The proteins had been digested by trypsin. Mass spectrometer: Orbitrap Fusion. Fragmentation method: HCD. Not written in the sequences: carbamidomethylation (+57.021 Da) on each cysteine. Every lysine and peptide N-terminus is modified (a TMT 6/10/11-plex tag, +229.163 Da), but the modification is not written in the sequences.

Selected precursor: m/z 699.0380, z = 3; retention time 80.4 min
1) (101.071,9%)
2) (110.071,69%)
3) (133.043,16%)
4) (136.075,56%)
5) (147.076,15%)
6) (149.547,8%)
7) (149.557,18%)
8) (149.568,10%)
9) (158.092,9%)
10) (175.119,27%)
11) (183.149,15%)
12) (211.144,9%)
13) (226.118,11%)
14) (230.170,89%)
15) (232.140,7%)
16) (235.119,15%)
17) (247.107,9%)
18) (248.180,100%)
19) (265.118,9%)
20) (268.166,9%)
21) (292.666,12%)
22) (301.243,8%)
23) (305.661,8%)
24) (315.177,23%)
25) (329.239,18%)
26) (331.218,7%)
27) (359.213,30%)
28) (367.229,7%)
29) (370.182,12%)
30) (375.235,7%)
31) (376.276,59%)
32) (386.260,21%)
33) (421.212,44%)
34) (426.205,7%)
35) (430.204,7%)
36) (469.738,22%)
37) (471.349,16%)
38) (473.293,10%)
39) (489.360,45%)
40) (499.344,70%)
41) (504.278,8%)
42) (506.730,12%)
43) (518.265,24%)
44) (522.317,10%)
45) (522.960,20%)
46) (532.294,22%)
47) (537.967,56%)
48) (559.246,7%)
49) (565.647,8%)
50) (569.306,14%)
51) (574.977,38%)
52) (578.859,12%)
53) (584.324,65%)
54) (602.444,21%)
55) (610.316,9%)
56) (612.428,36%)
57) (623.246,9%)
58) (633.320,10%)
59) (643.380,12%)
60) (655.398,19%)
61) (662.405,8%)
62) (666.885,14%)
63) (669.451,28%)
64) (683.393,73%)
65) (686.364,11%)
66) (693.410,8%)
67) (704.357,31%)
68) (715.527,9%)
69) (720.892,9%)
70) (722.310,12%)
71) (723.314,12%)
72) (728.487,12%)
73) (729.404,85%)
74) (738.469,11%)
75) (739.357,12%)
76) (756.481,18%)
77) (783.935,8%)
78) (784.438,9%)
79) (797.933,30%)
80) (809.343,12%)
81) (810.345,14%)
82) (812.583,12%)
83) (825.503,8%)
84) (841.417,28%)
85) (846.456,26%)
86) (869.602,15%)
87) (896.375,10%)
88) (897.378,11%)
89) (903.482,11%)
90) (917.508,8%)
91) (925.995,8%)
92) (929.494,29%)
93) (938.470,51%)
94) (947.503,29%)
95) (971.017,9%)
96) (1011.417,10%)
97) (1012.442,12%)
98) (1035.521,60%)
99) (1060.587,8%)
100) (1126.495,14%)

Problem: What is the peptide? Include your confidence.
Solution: EPQVYTLPPHAEELSR (0.99)

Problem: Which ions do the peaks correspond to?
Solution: tag ion (230.170), b(4) (683.393), immonium H (110.071), b(3) (584.324), y(9) (1035.521), immonium Y (136.075), y(8) (938.470), y(7)(2+) (421.212), y(6) (704.357), b(1) (359.213), b(6) (947.503), b(6)-18 (929.494), y(7) (841.417), y(1) (175.119), b(5) (846.456), y(9)(2+) (518.265), y(8)(2+) (469.738), a(4) (655.398), y(5) (633.320), immonium Q (101.071), y(1)-17 (158.092), y(4) (504.278), b(7) (1060.587), a(1) (331.218), y(3) (375.235)
Apparently also in the isolation window: HNEETGDNVGPLIIK (3+), giving y(1) (376.276), y(2) (489.360), y(3) (602.444), b(3) (610.316), y(4) (715.527), b(4) (739.357), y(5) (812.583), y(6) (869.602), b(8) (1126.495)